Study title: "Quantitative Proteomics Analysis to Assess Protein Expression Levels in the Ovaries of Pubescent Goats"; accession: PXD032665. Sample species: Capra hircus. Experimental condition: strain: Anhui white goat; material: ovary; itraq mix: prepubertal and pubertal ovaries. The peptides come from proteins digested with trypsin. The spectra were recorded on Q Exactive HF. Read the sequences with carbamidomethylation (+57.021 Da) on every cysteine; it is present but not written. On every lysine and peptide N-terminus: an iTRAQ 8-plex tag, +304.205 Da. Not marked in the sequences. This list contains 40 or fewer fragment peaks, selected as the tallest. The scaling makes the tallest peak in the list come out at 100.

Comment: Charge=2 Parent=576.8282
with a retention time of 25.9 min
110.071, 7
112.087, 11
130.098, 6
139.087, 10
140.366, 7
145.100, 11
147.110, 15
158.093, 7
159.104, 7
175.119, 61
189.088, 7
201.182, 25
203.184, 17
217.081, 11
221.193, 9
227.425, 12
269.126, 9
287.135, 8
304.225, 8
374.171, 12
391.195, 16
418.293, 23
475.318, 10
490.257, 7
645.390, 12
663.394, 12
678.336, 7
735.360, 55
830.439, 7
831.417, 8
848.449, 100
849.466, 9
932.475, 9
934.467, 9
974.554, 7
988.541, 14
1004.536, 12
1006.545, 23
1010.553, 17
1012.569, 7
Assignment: LGTSVSER
Probability: 95%
PTMs: only the fixed ones; Molecular formula: C41[13C]7H85N14[15N]O17; Calculated monoisotopic mass: 1151.6453 Da; Precursor mass error: -3.0 ppm; Explained intensity: 39%; Backbone bonds with an ion: 5 of 7; Residues whose order the peaks leave open: T3-S4, S6-E7
Marked peaks: 175.119: y1, 391.195: y3, 490.257: y4, 678.336: y6, 735.360: y7, 418.293: b1, 475.318: b2, 663.394: b4, 158.093: y1-17, 287.135: y2-17, 374.171: y3-17, 645.390: b4-18, 112.087: Imm-R-17